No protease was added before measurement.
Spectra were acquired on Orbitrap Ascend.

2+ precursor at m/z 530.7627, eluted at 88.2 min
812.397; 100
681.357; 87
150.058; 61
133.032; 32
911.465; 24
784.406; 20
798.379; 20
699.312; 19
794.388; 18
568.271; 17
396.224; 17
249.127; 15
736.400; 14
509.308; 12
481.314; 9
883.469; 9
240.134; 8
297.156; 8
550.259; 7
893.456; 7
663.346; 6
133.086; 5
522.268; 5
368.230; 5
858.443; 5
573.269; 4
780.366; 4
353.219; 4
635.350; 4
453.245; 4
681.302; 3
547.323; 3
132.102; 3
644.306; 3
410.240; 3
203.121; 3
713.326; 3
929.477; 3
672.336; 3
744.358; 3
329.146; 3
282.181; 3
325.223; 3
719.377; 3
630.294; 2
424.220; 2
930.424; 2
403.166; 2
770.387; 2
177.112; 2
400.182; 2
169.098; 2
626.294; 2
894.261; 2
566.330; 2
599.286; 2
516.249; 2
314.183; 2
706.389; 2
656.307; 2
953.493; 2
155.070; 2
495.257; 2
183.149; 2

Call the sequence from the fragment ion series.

The uncharged mass of the precursor at m/z 530.7627 (2+) is 1059.511 Da.

The b-ion series, read from the N-terminus, with a start of 1.007 (one proton):
b(n) 282.181: +281.174 = an unassigned stretch
b(n) 353.219: +71.038 = A
b(n) 410.240: +57.021 = G
b(n) 509.308: +99.068 = V
b(n) 566.330: +57.022 = G
b(n) 681.357: +115.027 = D
b(n) 812.397: +131.040 = M
b(n) 911.465: +99.068 = V
Remainder from the last b ion to MH+ minus water: 131.04 = M

Combined: <gap 281.174>AGVGDMVM. These steps give only the mass of each gap.

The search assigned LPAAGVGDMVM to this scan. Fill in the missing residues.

The gap of 281.174 is LPA, calculated 281.174.
The whole peptide comes to 1059.509 Da, against 1059.511 measured.

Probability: 98%
Peak labels: 150.058 is y1, 249.127 is y2, 282.181 is b3, 353.219 is b4, 410.240 is b5, 509.308 is b6, 566.330 is b7, 681.357 is b8, 812.397 is b9, 911.465 is b10, 663.346 is b8-H2O, 794.388 is b9-H2O, 893.456 is b10-H2O, 183.149 is a2, 325.223 is a4, 481.314 is a6, 784.406 is a9, 883.469 is a10, 169.098 is internal PA, 240.134 is internal PAA, 297.156 is internal PAAG, 329.146 is internal GVGD, 396.224 is internal PAAGV, 403.166 is internal VGDM, 453.245 is internal PAAGVG